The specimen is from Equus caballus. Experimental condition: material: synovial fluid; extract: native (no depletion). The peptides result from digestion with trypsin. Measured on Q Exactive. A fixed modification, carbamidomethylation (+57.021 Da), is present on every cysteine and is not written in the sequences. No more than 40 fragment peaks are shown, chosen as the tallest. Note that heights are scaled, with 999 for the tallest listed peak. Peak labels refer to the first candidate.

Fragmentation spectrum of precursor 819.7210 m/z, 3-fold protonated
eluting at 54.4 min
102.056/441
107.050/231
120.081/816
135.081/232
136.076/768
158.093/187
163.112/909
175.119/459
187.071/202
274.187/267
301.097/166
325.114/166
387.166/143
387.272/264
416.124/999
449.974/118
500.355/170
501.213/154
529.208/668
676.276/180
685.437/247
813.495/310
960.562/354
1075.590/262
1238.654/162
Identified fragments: 175.119 is y1 +R, 274.187 is y2 +V, 387.272 is y3 +I, 500.355 is y4 +L, 685.437 is y6 +NA, 813.495 is y7 +Q, 960.562 is y8 +F, 1075.590 is y9 +D, 1238.654 is y10 +Y, 301.097 is b2 +[+26.0157]-NC, 416.124 is b3 +D, 529.208 is b4 +L, 676.276 is b5 +F, 158.093 is y1-NH3, 501.213 is a4, 187.071 is GE internal, 102.056 is immonium E, 120.081 is immonium F, 136.076 is immonium Y
Plausible peptides:
1. [+26.0157]-NCDLFEEVGEYDFQNALIVR | 90%
Intensity explained: 80%
Source protein: Albumin (ALB, P35747)
Residues: 414-433